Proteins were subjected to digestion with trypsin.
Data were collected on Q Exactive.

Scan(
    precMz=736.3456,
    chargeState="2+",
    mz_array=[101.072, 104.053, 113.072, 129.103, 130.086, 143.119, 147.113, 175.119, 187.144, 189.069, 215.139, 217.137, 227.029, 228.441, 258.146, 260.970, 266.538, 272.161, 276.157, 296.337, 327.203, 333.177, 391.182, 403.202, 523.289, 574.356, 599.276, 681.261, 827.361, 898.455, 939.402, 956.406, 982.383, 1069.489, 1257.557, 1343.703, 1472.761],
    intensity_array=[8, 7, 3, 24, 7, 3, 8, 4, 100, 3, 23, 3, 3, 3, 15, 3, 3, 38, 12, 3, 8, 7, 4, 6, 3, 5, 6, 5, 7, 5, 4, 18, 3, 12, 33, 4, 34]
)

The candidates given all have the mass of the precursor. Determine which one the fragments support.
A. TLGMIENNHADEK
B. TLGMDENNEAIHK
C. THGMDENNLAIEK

A

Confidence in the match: firm, 99%
Fragment ions:
147.113: y1
276.157: y2
391.182: y3
599.276: y5
827.361: y7
956.406: y8
1069.489: y9
1257.557: y11
215.139: b2
272.161: b3
403.202: b4
129.103: y1-H2O
130.086: y1-NH3
258.146: y2-H2O
187.144: a2
189.069: internal-GM
104.053: imm(M)